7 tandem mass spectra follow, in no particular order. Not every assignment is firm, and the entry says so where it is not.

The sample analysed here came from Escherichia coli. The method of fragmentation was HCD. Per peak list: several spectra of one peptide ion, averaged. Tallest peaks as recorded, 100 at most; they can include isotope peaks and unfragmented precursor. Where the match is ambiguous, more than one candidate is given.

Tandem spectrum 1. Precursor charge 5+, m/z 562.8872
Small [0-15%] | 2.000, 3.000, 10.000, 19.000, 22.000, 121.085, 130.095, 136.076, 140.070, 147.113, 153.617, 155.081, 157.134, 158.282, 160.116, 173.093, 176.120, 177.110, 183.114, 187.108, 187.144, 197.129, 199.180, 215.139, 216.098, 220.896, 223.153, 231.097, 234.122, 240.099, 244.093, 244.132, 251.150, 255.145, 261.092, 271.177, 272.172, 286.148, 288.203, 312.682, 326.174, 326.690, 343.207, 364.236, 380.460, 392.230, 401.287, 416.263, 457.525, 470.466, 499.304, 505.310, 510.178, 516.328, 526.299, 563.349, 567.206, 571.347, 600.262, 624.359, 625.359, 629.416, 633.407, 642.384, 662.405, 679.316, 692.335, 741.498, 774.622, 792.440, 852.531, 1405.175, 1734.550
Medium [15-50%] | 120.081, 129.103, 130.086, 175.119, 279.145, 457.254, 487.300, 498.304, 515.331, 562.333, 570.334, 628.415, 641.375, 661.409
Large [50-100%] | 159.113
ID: NELNEAAETLANFLKDDANIHAIQR
Confidence in the match: 90%
Assignments: 120.081: immonium F; 121.085: immonium F iso1; 175.119: y1; 176.120: y1 iso1; 216.098: a2; 244.093: b2; 286.148: y2-NH3; 312.682: y5²⁺; 416.263: y3; 487.300: y4; 600.262: b5; 624.359: y5; 625.359: y5 iso1

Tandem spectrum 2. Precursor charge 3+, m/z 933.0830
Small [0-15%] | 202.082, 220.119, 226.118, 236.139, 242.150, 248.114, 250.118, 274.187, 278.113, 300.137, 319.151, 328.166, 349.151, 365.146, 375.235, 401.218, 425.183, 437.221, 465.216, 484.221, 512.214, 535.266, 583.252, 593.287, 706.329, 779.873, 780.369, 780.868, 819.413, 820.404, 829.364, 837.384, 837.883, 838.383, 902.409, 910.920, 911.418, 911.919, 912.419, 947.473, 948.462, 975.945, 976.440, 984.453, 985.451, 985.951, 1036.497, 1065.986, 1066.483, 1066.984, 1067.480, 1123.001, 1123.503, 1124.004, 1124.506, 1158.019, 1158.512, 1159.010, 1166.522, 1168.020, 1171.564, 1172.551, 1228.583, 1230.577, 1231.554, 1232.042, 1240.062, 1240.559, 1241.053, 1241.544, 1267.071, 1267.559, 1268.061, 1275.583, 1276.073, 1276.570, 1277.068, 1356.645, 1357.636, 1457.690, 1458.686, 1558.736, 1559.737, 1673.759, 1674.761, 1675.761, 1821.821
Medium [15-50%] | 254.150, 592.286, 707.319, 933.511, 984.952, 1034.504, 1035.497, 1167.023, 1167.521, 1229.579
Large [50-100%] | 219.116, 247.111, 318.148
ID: M[Oxidation]VAFSNYFFDTTQGHSQIN[Deamidated]GC[Carbamidomethyl]TVR
Confidence in the match: 75%
Competing matches: M[Oxidation]VAFSN[Deamidated]YFFDTTQGHSQINGC[Carbamidomethyl]TVR, probability 25%
Assignments, taking the likeliest candidate: 202.082: int SN; 219.116: a2; 220.119: a2 iso1; 242.150: int QI; 247.111: b2; 248.114: b2 iso1; 250.118: int NY-CO; 254.150: b3-CH4SO; 274.187: y2; 278.113: int NY; 300.137: b3-H2O; 318.148: b3; 319.151: b3 iso1; 349.151: int FSN; 365.146: int SNY; 375.235: y3; 401.218: b4-CH4SO; 425.183: int NYF; 437.221: a4; 465.216: b4; 512.214: int FSNY; 535.266: y4; 592.286: y5; 593.287: y5 iso1; 707.319: y6; 780.369: y14²⁺; 780.868: y14²⁺ iso1; 820.404: y7; 829.364: b7; 902.409: y16-H2O²⁺; 911.418: y16²⁺; 911.919: y16²⁺ iso1; 912.419: b8-CH4SO; 948.462: y8; 975.945: y17-H2O²⁺; 976.440: y17-H2O²⁺ iso1; 984.952: y17²⁺; 985.451: y17²⁺ iso1; 985.951: y17²⁺ iso2; 1035.497: y9; 1036.497: y9 iso1; 1066.483: y18²⁺; 1066.984: y18²⁺ iso1; 1067.480: y18²⁺ iso2; 1123.001: b20-H2O²⁺; 1123.503: b9; 1124.506: b9 iso1; 1158.019: y20-H2O²⁺; 1158.512: y20-NH3²⁺; 1159.010: y20-NH3²⁺ iso1; 1167.023: y20²⁺; 1167.521: y20²⁺ iso1; 1168.020: y20²⁺ iso2; 1172.551: y10; 1229.579: y11; 1230.577: y11 iso1; 1231.554: y21-H2O²⁺; 1232.042: y21-H2O²⁺ iso1; 1240.559: y21²⁺; 1241.053: y21²⁺ iso1; 1241.544: y21²⁺ iso2; 1267.071: y22-H2O²⁺; 1267.559: y22-H2O²⁺ iso1; 1268.061: y22-H2O²⁺ iso2; 1275.583: b11-CH4SO; 1276.073: y22²⁺; 1276.570: y22²⁺ iso1; 1277.068: y22²⁺ iso2; 1357.636: y12; 1458.686: y13; 1559.737: y14; 1674.761: y15; 1675.761: y15 iso1; 1821.821: y16

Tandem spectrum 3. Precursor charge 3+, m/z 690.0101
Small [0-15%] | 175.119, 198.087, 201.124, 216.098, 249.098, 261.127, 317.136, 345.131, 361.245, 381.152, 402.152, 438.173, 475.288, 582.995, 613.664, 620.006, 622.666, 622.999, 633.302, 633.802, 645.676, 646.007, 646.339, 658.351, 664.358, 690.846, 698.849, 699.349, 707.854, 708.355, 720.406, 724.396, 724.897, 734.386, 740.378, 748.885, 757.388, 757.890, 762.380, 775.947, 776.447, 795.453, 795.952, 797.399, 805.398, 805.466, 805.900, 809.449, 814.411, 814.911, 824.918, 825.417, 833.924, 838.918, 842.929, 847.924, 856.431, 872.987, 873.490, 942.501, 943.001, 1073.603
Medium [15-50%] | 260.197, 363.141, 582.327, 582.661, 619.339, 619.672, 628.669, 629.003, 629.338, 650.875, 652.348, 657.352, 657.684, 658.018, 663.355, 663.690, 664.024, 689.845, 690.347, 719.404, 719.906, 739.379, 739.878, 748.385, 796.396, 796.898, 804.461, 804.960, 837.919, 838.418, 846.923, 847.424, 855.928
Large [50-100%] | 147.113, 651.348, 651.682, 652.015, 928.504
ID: NEH[Phospho]GLHARPGTMLVNTIK
Confidence in the match: 98%
Assignments: 147.113: y1; 216.098: a2; 260.197: y2; 361.245: y3; 475.288: y4; 650.875: y12²⁺; 657.352: prec-H3PO4³⁺; 657.684: prec-H3PO4³⁺ iso1; 658.018: prec-H3PO4³⁺ iso2; 658.351: prec-H3PO4³⁺ iso3; 719.404: y13²⁺; 719.906: y13²⁺ iso1; 720.406: y13²⁺ iso2; 775.947: y14²⁺; 776.447: y14²⁺ iso1; 795.453: y15-H2O²⁺; 795.952: y15-H2O²⁺ iso1; 804.461: y15²⁺; 804.960: y15²⁺ iso1; 805.466: y15²⁺ iso2; 1073.603: y10

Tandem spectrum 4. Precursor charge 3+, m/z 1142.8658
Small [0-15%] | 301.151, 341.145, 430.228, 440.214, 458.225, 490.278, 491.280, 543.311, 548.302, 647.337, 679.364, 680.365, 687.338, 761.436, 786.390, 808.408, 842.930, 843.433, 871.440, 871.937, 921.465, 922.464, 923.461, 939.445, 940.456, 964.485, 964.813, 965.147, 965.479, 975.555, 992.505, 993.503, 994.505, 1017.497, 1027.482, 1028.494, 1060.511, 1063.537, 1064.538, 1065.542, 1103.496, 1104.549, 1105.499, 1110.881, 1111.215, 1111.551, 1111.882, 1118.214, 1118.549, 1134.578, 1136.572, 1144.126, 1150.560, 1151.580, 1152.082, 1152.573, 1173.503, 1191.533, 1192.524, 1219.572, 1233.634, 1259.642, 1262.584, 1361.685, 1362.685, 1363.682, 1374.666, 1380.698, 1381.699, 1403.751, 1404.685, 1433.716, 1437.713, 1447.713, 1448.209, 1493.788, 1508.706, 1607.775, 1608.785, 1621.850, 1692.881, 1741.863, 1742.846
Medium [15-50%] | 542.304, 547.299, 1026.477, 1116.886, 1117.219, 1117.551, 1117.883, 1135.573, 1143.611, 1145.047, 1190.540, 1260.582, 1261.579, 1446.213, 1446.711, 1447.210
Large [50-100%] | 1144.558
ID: NSVIGDDC[Carbamidomethyl]EISPYTVVEDAN[Deamidated]LAAAC[Carbamidomethyl]TIGPFAR
Confidence in the match: 99%
Assignments: 301.151: b3; 490.278: y4; 491.280: y4 iso1; 547.299: y5; 548.302: y5 iso1; 761.436: y7; 921.465: y8; 922.464: y8 iso1; 923.461: y8 iso2; 992.505: y9; 993.503: y9 iso1; 994.505: y9 iso2; 1063.537: y10; 1064.538: y10 iso1; 1065.542: y10 iso2; 1134.578: y11; 1135.573: y11 iso1; 1136.572: y11 iso2; 1362.685: y13; 1363.682: y13 iso1; 1433.716: y14

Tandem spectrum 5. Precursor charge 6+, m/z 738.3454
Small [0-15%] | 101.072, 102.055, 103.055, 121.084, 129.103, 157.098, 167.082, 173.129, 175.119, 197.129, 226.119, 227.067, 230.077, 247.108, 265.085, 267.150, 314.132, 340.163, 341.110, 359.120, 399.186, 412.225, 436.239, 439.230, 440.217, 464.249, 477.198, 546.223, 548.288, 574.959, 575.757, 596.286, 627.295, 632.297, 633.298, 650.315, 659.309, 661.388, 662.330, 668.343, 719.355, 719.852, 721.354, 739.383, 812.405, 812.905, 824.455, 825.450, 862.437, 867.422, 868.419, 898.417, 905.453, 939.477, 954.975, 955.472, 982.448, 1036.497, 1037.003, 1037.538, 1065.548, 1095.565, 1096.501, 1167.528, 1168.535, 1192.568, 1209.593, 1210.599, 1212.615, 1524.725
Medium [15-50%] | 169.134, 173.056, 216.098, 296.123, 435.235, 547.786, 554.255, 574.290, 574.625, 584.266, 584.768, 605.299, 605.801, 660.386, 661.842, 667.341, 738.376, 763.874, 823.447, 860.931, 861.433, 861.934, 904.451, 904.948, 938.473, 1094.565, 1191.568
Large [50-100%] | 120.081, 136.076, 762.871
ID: NPQVDIAEDN[Deamidated]AFFPSEYSLSQYTSPVSDLDGVDYPKPYR
Confidence in the match: 70%
Competing matches: NPQVDIAEDNAFFPSEYSLSQ[Deamidated]YTSPVSDLDGVDYPKPYR, probability 30%
Assignments, taking the likeliest candidate: 101.072: immonium Q; 102.055: immonium E; 120.081: immonium F; 121.084: immonium F iso1; 129.103: int GV-CO; 136.076: immonium Y; 157.098: int GV; 169.134: int PV-CO; 173.056: int DG; 175.119: y1; 197.129: int PV; 216.098: int SQ; 226.119: int PQ; 296.123: int PSE-H2O; 314.132: int PSE; 340.163: b3; 399.186: int PVSD; 412.225: y6²⁺; 435.235: y3; 436.239: y3 iso1; 439.230: b4; 440.217: int PQVD; 477.198: int PSEY; 547.786: y9²⁺; 548.288: y9²⁺ iso1; 554.255: b5; 574.290: y15³⁺; 574.625: y15³⁺ iso1; 574.959: y15³⁺ iso2; 605.299: y10²⁺; 605.801: y10²⁺ iso1; 627.295: int PVSDLD; 650.315: b6-NH3; 660.386: y5; 661.388: y5 iso1; 661.842: y11²⁺; 667.341: b6; 668.343: b6 iso1; 719.355: y12²⁺; 719.852: y12²⁺ iso1; 721.354: b7-NH3; 762.871: y13²⁺; 812.405: y14²⁺; 812.905: y14²⁺ iso1; 823.447: y6; 824.455: y6 iso1; 825.450: y6 iso2; 860.931: y15²⁺; 861.433: y15²⁺ iso1; 861.934: y15²⁺ iso2; 862.437: y15²⁺ iso3; 867.422: b8; 868.419: b8 iso1; 904.451: y16²⁺; 904.948: y16²⁺ iso1; 905.453: y16²⁺ iso2; 938.473: y7; 939.477: y7 iso1; 954.975: y17²⁺; 955.472: y17²⁺ iso1; 982.448: b9; 1036.497: y18²⁺; 1037.003: y18²⁺ iso1; 1037.538: y8; 1094.565: y9; 1095.565: y9 iso1; 1209.593: y10; 1210.599: y10 iso1; 1524.725: y13

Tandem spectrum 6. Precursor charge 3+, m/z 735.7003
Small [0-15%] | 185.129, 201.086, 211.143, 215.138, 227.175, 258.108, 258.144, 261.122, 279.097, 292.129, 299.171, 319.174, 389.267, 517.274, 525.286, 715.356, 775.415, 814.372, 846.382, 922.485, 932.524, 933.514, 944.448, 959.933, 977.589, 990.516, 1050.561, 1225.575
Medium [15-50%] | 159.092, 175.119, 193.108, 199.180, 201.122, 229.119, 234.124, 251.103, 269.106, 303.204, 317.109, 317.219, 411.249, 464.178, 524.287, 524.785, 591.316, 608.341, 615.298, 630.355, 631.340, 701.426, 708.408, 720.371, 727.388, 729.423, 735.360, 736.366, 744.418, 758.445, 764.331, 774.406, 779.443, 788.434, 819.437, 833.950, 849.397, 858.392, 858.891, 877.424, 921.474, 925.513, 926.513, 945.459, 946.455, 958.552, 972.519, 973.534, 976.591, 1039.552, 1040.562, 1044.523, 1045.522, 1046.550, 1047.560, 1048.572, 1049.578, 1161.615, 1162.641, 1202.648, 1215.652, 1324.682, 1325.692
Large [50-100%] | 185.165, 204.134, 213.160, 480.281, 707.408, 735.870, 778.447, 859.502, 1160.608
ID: N[Deamidated]SNFFGLVDGLN[Deamidated]FAVQYLGK
Confidence in the match: 45%
Competing matches: NSN[Deamidated]FFGLVDGLN[Deamidated]FAVQYLGK, probability 35%; N[Deamidated]SN[Deamidated]FFGLVDGLNFAVQYLGK, probability 10%
Assignments, taking the likeliest candidate: 204.134: y2; 299.171: int AVQ; 317.109: b3; 317.219: y3; 464.178: b4; 480.281: y4; 591.316: y5-NH3; 608.341: y5; 707.408: y6; 708.408: y6 iso1; 764.331: b7-NH3; 778.447: y7; 779.443: y7 iso1; 925.513: y8; 926.513: y8 iso1

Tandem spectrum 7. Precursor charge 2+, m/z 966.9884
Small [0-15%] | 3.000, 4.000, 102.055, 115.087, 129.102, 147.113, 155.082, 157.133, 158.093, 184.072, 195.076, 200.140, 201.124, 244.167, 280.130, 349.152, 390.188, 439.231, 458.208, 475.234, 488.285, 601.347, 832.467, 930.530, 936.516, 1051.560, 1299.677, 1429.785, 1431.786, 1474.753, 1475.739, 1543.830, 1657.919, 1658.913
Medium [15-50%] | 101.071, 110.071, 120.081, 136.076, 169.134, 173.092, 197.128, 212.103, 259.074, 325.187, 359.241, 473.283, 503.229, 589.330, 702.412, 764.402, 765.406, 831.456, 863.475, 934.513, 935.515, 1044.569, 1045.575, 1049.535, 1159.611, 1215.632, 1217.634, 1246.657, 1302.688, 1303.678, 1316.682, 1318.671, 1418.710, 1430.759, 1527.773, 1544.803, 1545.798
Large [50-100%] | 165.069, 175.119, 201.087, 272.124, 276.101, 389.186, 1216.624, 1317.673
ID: M[Oxidation]QLNITGN[Deamidated]NVEITEALR
Confidence in the match: 95%
Assignments: 101.071: immonium Q; 102.055: immonium E; 158.093: y1-NH3; 173.092: int EA-CO; 175.119: y1; 201.087: int EA; 212.103: b2-CH4SO; 259.074: b2-NH3; 276.101: b2; 325.187: b3-CH4SO; 359.241: y3; 389.186: b3; 390.188: b3 iso1; 439.231: b4-CH4SO; 475.234: a4; 488.285: y4; 503.229: b4; 589.330: y5; 702.412: y6; 764.402: y14-NH3²⁺; 831.456: y7; 832.467: y7 iso1; 930.530: y8; 1044.569: y9; 1045.575: y9 iso1; 1159.611: y10; 1216.624: y11; 1217.634: y11 iso1; 1299.677: y12-H2O; 1317.673: y12; 1318.671: y12 iso1; 1430.759: y13; 1431.786: y13 iso1; 1527.773: y14-NH3; 1544.803: y14; 1545.798: y14 iso1